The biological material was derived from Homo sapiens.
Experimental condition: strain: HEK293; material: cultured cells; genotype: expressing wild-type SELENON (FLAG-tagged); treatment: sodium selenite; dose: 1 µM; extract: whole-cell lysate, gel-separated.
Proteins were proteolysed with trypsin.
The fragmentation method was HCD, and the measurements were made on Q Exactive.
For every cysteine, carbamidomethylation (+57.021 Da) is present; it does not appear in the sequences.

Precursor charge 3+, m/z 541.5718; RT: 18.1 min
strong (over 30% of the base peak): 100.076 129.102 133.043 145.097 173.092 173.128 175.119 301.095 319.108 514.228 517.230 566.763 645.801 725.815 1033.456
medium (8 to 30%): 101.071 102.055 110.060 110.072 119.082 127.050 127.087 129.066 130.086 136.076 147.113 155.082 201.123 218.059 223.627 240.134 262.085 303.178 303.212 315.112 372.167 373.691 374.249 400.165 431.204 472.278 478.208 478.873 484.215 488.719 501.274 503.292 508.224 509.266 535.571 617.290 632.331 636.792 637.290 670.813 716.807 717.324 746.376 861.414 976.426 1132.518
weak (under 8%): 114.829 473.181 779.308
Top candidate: ATCGTVGDDNEEAKR (99%)
Calculated mass: 1621.7002 Da
Intensity explained: 69%
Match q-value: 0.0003
Protein's organism: Homo sapiens
Precursor neutral mass: 1621.694 Da
Stretches of unproven order: A1-T2
Assignments: 102.06 = imm(E) | 133.04 = imm(C(cam)) | 145.10 = a2 | 155.08 = b2-H2O | 173.09 = b2 | 173.13 = internal-TV-CO | 175.12 = y1 | 201.12 = internal-TV | 218.06 = internal-CG | 262.09 = internal-TC | 301.10 = internal-TCG-H2O | 303.21 = y2 | 315.11 = b3-H2O | 319.11 = internal-TCG | 373.69 = y6++ | 374.25 = y3 | 431.20 = y7++ | 473.18 = b5-H2O | 488.72 = y8++ | 503.29 = y4 | 508.22 = y9-H2O++ | 517.23 = y9++ | 535.57 = precursor-H2O+++ | 566.76 = y10++ | 617.29 = y11++ | 632.33 = y5 | 636.79 = y12-H2O++ | 637.29 = y12-NH3++ | 645.80 = y12++ | 716.81 = y13-H2O++ | 725.82 = y13++ | 746.38 = y6 | 861.41 = y7 | 976.43 = y8 | 1033.46 = y9 | 1132.52 = y10